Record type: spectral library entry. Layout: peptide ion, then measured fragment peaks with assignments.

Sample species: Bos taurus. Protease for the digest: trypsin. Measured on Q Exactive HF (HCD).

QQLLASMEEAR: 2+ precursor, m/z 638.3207
146.093 | 27%
173.128 | 51%
175.119 | 39% y1
201.123 | 42%
203.121 | 26%
211.120 | 24%
231.117 | 13%
239.114 | 70% b2-H2O
240.097 | 70% b2-NH3
246.156 | 15% y2
251.126 | 13%
257.125 | 41% b2
325.188 | 25%
352.198 | 24% b3-H2O
353.182 | 52% b3-NH3
370.207 | 13% b3
390.209 | 12%
422.204 | 22%
620.328 | 14%
620.814 | 15%
628.843 | 44%
629.322 | 69% p-H2O²⁺
634.332 | 29%
635.276 | 14% y5
653.307 | 12%
705.371 | 60%
722.311 | 62% y6
793.349 | 100% y7
818.454 | 32%
820.433 | 12%
873.393 | 18%
874.395 | 23%
888.507 | 12%
905.487 | 91%
906.449 | 95%
917.464 | 12%
1003.444 | 14%
1018.569 | 62%
1019.532 | 88%
1074.468 | 24%
ID confidence: 99%

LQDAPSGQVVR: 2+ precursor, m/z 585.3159
110.071 | 13%
119.082 | 11%
129.102 | 10%
131.118 | 14%
145.096 | 4%
147.113 | 8%
175.119 | 27% y1
208.098 | 6%
217.081 | 7%
225.124 | 11% b2-NH3
242.150 | 25% b2
244.094 | 14% internal QD
244.165 | 13%
262.085 | 12%
264.086 | 4%
315.129 | 7% internal QDA
340.149 | 4% b3-NH3
357.176 | 27% b3
371.715 | 9% y7²⁺
519.771 | 7% y10-H2O²⁺
520.262 | 7% y10-NH3²⁺
558.335 | 6% y5
568.303 | 5%
578.239 | 6%
610.329 | 7%
645.368 | 11% y6
691.323 | 5%
692.321 | 7%
693.320 | 7%
725.399 | 5% y7-NH3
742.418 | 100% y7
806.341 | 8%
807.346 | 14%
808.345 | 18%
813.455 | 42% y8
905.409 | 8%
906.422 | 10%
907.417 | 20%
928.483 | 87% y9
1039.508 | 11% y10-NH3
ID confidence: 99%